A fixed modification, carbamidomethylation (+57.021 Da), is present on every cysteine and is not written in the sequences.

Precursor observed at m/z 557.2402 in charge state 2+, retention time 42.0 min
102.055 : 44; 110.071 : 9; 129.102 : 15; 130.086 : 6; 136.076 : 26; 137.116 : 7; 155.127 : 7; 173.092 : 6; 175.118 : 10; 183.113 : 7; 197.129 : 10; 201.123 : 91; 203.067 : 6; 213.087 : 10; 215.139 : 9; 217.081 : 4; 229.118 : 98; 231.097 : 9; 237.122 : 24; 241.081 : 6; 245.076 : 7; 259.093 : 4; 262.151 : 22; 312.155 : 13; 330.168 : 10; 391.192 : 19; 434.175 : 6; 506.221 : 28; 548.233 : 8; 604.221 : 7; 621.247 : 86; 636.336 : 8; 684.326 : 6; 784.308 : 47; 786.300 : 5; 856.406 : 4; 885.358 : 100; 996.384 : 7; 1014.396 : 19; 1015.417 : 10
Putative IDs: {"VETYN[Deamidated]DESR": 0.99}
Modifications: deamidation on N5
Precursor error: +3.3 ppm
Source protein: Replication protein A 70 kDa DNA-binding subunit (RPA1, P27694)
Protein's organism: Homo sapiens
Neutral mass: 1112.466 Da
Residues the ladder does not order: none
Assigned peaks:
102.055 imm E
136.076 imm Y
175.118 y1
201.123 a2
213.087 internal ET-18
217.081 internal ES
229.118 b2
231.097 internal ET
245.076 internal DE
262.151 y2
312.155 b3-18
330.168 b3
391.192 y3
434.175 y7-18^2
506.221 y4
548.233 parent-18^2
604.221 y5-17
621.247 y5
784.308 y6
885.358 y7
996.384 y8-18
1014.396 y8

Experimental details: Taxon: Homo sapiens. The sample: material: prostate tissue (FFPE radical prostatectomy); extract: whole cell protein extract, SAX fractionated; method: Super-SILAC spike-in reference, Q Exactive. Proteins were digested with trypsin. Peptides were fragmented with HCD.